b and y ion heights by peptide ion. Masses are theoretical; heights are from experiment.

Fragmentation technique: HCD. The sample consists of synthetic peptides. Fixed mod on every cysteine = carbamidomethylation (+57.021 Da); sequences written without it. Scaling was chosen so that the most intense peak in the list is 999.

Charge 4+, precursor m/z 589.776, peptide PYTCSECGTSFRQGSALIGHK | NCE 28
(809.9095, 729) = y15^2
(738.2763, 222) = b6
(729.8942, 999) = y14^2
(701.3835, 332) = y13^2
(699.3264, 94) = y19^3
(650.8597, 554) = y12^2
(609.2337, 189) = b5
(607.3436, 193) = y11^2
(567.3613, 61) = y5
(540.2755, 214) = y15^3
(533.8094, 57) = y10^2
(522.2017, 166) = b4
(486.9319, 44) = y14^3
(454.2773, 141) = y4
(362.1711, 70) = b3
(341.1932, 109) = y3
(261.1234, 104) = b2
(147.1128, 132) = y1

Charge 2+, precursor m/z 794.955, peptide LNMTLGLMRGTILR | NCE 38
(1414.7909, 155) = b13
(1301.7068, 89) = b12
(1030.5536, 84) = b9
(1016.6033, 92) = y9
(738.4129, 106) = y13^2
(681.3914, 91) = y12^2
(565.3474, 118) = y10^2
(559.3562, 176) = y5
(460.2224, 99) = b4
(359.1747, 116) = b3
(288.2030, 95) = y2
(228.1343, 693) = b2
(175.1190, 999) = y1

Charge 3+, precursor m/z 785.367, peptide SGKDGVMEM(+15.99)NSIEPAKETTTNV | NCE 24
(1394.5927, 221) = b13
(1265.5500, 179) = b12
(1202.6263, 143) = y11
(1152.4659, 111) = b11
(1119.0067, 293) = b21^2
(1089.5422, 471) = y10
(1065.4340, 70) = b10
(1061.9852, 334) = b20^2
(1011.4614, 87) = b19^2
(960.9375, 86) = b18^2
(960.4996, 999) = y9
(955.4477, 33) = y17^2
(951.3911, 74) = b9
(910.4137, 88) = b17^2
(840.3932, 39) = y15^2
(804.3557, 63) = b8
(781.8449, 42) = b15^2
(775.8719, 39) = y14^2
(746.3264, 63) = b14^2
(697.8000, 450) = b13^2
(675.3130, 178) = b7
(664.3148, 32) = y6
(633.2787, 150) = b12^2
(576.7366, 278) = b11^2
(545.2748, 71) = y10^2
(544.2725, 207) = b6
(533.2206, 102) = b10^2
(480.7535, 338) = y9^2
(476.1992, 39) = b9^2
(434.2245, 41) = y4
(388.1827, 43) = b4
(333.1768, 121) = y3
(232.1292, 311) = y2
(118.0863, 93) = y1

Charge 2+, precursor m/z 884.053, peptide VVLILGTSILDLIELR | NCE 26
(1455.8781, 55) = y13
(1342.7941, 602) = y12
(1229.7100, 999) = y11
(1172.6885, 289) = y10
(1071.6409, 257) = y9
(984.6088, 234) = y8
(871.5247, 354) = y7
(758.4407, 210) = y6
(671.9006, 67) = y12^2
(643.4138, 50) = y5
(595.4178, 62) = b6
(538.3963, 141) = b5
(530.3297, 37) = y4
(425.3122, 585) = b4
(417.2456, 71) = y3
(312.2282, 718) = b3
(288.2030, 76) = y2
(199.1441, 268) = b2
(175.1190, 36) = y1

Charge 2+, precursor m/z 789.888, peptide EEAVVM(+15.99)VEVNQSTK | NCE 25
(1320.6827, 66) = y12
(1249.6456, 146) = y11
(1244.5828, 49) = b11
(1150.5773, 999) = y10
(1051.5088, 988) = y9
(1002.4812, 52) = b9
(904.4734, 573) = y8
(903.4128, 73) = b8
(805.4050, 558) = y7
(774.3702, 139) = b7
(676.3624, 222) = y6
(675.3018, 141) = b6
(660.8450, 178) = y12^2
(625.3265, 63) = y11^2
(577.2940, 246) = y5
(575.7922, 250) = y10^2
(528.2664, 221) = b5
(526.2581, 78) = y9^2
(463.2511, 90) = y4
(429.1980, 427) = b4
(335.1925, 141) = y3
(330.1296, 437) = b3
(259.0925, 121) = b2
(248.1605, 53) = y2
(147.1128, 27) = y1

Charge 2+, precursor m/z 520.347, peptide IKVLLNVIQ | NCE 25
(926.6033, 22) = y8
(893.6182, 839) = b8
(798.5084, 37) = y7
(780.5342, 786) = b7
(699.4399, 22) = y6
(681.4658, 137) = b6
(586.3559, 74) = y5
(567.4229, 180) = b5
(473.2718, 71) = y4
(454.3388, 132) = b4
(447.3128, 41) = b8^2
(390.7707, 214) = b7^2
(359.2289, 35) = y3
(341.2547, 54) = b3
(260.1605, 397) = y2
(242.1863, 76) = b2
(147.0764, 999) = y1

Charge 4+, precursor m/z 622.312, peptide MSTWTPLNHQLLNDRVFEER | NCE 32
(1084.0558, 32) = y17^2
(991.0161, 203) = y16^2
(940.4923, 797) = y15^2
(891.9659, 105) = y14^2
(835.4421, 242) = y6
(835.4239, 242) = y13^2
(785.7328, 36) = y19^3
(778.4024, 199) = y12^2
(756.7222, 43) = y18^3
(723.0396, 63) = y17^3
(709.8730, 128) = y11^2
(679.3409, 26) = y5
(661.0132, 504) = y16^3
(645.8437, 144) = y10^2
(627.3306, 999) = y15^3
(594.9797, 65) = y14^3
(589.3016, 77) = y9^2
(580.2725, 21) = y4
(557.2850, 73) = y13^3
(532.7596, 21) = y8^2
(519.2707, 54) = y12^3
(418.2247, 91) = y6^2
(320.1275, 21) = b3
(304.1616, 183) = y2
(219.0798, 127) = b2
(175.1190, 95) = y1

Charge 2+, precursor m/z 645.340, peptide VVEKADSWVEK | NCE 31
(1091.5367, 491) = y9
(1014.5255, 148) = b9
(962.4942, 499) = y8
(834.3992, 564) = y7
(763.3621, 166) = y6
(648.3351, 999) = y5
(595.8062, 202) = y10^2
(546.2720, 395) = y9^2
(481.7507, 138) = y8^2
(276.1554, 232) = y2
(199.1441, 419) = b2
(147.1128, 597) = y1

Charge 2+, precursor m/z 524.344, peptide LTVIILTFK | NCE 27
(934.5972, 303) = y8
(833.5495, 999) = y7
(734.4811, 600) = y6
(621.3970, 442) = y5
(540.3755, 48) = b5
(508.3130, 127) = y4
(427.2915, 75) = b4
(417.2784, 59) = y7^2
(395.2289, 97) = y3
(367.7442, 46) = y6^2
(314.2074, 67) = b3
(294.1812, 50) = y2
(215.1390, 431) = b2
(147.1128, 35) = y1

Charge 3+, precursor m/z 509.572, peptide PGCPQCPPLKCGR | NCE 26
(1212.5977, 6) = y10
(987.4863, 40) = y8
(827.4556, 146) = y7
(730.4028, 58) = y6
(715.3285, 331) = y12^2
(700.2542, 31) = b6
(686.8177, 179) = y11^2
(633.3501, 16) = y5
(606.8024, 999) = y10^2
(558.2761, 40) = y9^2
(540.2235, 33) = b5
(520.2661, 31) = y4
(494.2468, 57) = y8^2
(414.2314, 109) = y7^2
(392.1711, 23) = y3
(365.7051, 6) = y6^2
(315.1122, 293) = b3
(232.1404, 7) = y2
(175.1190, 6) = y1
(155.0815, 72) = b2